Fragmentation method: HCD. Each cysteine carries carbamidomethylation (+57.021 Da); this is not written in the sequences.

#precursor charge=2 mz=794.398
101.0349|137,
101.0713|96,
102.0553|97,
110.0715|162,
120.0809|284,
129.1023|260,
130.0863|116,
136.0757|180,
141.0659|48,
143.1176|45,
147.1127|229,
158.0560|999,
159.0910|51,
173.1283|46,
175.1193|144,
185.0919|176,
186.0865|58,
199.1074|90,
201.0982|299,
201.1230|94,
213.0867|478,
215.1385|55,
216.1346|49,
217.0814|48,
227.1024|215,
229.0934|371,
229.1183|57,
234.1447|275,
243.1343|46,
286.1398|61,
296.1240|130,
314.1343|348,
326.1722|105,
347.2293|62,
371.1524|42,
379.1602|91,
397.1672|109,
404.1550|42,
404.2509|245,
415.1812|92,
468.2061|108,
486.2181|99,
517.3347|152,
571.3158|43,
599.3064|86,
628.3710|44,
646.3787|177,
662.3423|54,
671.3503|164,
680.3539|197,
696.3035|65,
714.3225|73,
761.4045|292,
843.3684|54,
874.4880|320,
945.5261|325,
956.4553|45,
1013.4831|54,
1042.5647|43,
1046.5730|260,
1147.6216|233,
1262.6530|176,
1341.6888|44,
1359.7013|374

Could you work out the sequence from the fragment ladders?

The precursor sits at m/z 794.398 with charge 2+, so the neutral mass is 1586.781 Da.

y ladder, starting at 19.018 for water plus a proton, read from the C-terminus:
y1 147.1127: +128.0949 = K
y2 234.1447: +87.0320 = S
y3 347.2293: +113.0846 = L/I
y4 404.2509: +57.0216 = G
y5 517.3347: +113.0838 = L/I
y6 646.3787: +129.0440 = E
y7 761.4045: +115.0258 = D
y8 874.4880: +113.0835 = L/I
y9 945.5261: +71.0381 = A
y10 1046.5730: +101.0469 = T
y11 1147.6216: +101.0486 = T
y12 1262.6530: +115.0314 = D
y13 1359.7013: +97.0483 = P
Gap between the last y ion and the whole peptide (MH+): 228.09 = maybe M + P, or N + N; order not shown

b series read N-terminus first; origin at a proton (1.007):
b1 101.0349: +100.0276 = G with the terminal +43.01
b2 158.0560: +57.0211 = G
b3 229.0934: +71.0374 = A

[+43.0058]-GGAPDTTALDELGLSK is the matched peptide, and its calculated mass is 1586.779 Da. Note that the steps do not separate L from I.

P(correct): 0.99
Labelled peaks:
b1 101.0349
imm(E) 102.0553
y1-H2O 129.1023
y1-NH3 130.0863
y1 147.1127
b2 158.0560
internal-LS-CO 173.1283
internal-PD-CO 185.0919
a3 201.0982
internal-LS 201.1230
internal-PD 213.0867
internal-EL-CO 215.1385
y2-H2O 216.1346
internal-DT 217.0814
b3 229.0934
internal-LD 229.1183
y2 234.1447
internal-EL 243.1343
internal-PDT-H2O 296.1240
internal-PDT 314.1343
y3 347.2293
y4 404.2509
internal-PDTT 415.1812
internal-PDTTA 486.2181
y5 517.3347
internal-PDTTAL 599.3064
y6-H2O 628.3710
y6 646.3787
y13-H2O²⁺ 671.3503
y13²⁺ 680.3539
y7 761.4045
y8 874.4880
y9 945.5261
y10 1046.5730
y11 1147.6216
y12 1262.6530
y13-H2O 1341.6888
y13 1359.7013